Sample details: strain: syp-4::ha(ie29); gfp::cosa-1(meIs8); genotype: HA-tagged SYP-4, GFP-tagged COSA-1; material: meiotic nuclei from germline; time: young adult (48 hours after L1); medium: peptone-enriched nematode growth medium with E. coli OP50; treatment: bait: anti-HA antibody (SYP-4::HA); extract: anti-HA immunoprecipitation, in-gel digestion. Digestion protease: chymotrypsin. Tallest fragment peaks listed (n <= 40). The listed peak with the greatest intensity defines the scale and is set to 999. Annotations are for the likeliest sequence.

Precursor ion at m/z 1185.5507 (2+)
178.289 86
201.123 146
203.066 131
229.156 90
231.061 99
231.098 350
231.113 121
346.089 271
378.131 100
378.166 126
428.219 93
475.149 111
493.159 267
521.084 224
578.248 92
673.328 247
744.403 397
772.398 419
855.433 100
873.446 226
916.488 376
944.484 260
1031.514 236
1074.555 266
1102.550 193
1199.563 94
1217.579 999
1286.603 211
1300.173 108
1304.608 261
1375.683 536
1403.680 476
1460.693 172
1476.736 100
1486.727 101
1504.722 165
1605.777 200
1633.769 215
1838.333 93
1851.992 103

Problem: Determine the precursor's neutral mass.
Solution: 2369.087 Da, found by subtracting 1.00728 from the m/z and multiplying the difference by 2.

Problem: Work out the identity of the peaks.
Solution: 673.328 [b6] | 772.398 [b7] | 873.446 [b8] | 944.484 [b9] | 1031.514 [b10] | 1102.550 [b11] | 1217.579 [b12] | 1304.608 [b13] | 1403.680 [b14] | 1504.722 [b15] | 1633.769 [b16] | 855.433 [b8-H2O] | 1199.563 [b12-H2O] | 1286.603 [b13-H2O] | 1486.727 [b15-H2O] | 744.403 [a7] | 916.488 [a9] | 1074.555 [a11] | 1375.683 [a14] | 1476.736 [a15] | 1605.777 [a16] | 201.123 [VT internal] | 203.066 [DS internal] | 231.061 [DD internal] | 231.098 [TE internal] | 346.089 [DDD internal] | 378.131 [FDD internal] | 378.166 [TEF internal] | 493.159 [FDDD internal]

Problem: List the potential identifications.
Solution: ARESTQVTASADSVTEFDDDLL
P(correct): 99%

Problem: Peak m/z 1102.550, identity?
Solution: m/z 1102.550 is b11: the first 11 residues (ARESTQVTASA), charge 1+.